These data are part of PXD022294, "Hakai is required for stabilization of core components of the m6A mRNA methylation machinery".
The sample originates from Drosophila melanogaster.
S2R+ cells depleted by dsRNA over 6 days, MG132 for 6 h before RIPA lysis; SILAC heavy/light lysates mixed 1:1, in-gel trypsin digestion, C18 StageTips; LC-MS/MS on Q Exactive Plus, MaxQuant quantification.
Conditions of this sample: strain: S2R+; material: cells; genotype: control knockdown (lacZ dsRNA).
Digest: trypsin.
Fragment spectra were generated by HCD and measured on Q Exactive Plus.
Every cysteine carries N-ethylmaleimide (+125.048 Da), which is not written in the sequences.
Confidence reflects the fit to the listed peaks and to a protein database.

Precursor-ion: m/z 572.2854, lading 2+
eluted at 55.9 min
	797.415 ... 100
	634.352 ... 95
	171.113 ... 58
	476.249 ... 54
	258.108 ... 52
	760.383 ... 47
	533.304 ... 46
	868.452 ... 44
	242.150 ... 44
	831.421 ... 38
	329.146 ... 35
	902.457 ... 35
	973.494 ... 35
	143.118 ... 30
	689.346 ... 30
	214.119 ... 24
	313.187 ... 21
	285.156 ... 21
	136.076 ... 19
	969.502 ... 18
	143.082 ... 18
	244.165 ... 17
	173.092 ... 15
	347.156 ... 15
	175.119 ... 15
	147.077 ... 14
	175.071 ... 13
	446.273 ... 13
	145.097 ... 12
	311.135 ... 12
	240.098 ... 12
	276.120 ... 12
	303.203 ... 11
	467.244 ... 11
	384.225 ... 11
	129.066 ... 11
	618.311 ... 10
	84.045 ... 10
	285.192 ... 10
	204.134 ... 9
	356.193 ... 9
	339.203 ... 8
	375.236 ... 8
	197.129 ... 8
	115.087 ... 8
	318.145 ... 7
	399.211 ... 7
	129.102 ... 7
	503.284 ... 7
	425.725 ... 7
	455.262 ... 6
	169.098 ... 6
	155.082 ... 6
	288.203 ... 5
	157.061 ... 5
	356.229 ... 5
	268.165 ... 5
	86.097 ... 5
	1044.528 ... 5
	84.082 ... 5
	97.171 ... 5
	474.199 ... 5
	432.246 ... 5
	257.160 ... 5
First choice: SSTAYTSASIR
Posterior probability: 0.99
Modified residues: none
Molecular formula: C47H78N14O19
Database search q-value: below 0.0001
Protein: Golgi microtubule-associated protein, isoform D (Gmap, A0A4D6K5M0)
Location: 1061-1071
Protein's organism: Drosophila melanogaster
Neutral mass: 1142.556 Da
Peak labels:
86.10,L/I immonium
136.08,Y immonium
145.10,int TA-CO
147.08,a2
155.08,int TA-H2O
157.06,b2-H2O
173.09,int TA
175.07,b2
175.12,y1
258.11,b3-H2O
276.12,b3
288.20,y2
329.15,b4-H2O
347.16,b4
375.24,y3
399.21,y7++
425.73,y8-H2O++
446.27,y4
476.25,y9-H2O++
533.30,y5
634.35,y6
797.42,y7
868.45,y8
969.50,y9
Likely also present: VAAAAAADAEVGK/2 at m/z 572.30, with b2 171.11, y2 204.13, b3 242.15, y3 303.20, b4 313.19, b5 384.23, y4 432.25, b6 455.26, y5 503.28, y6 618.31, y7 689.35, y8 760.38, y9 831.42, y10 902.46, y11 973.49, y12 1044.53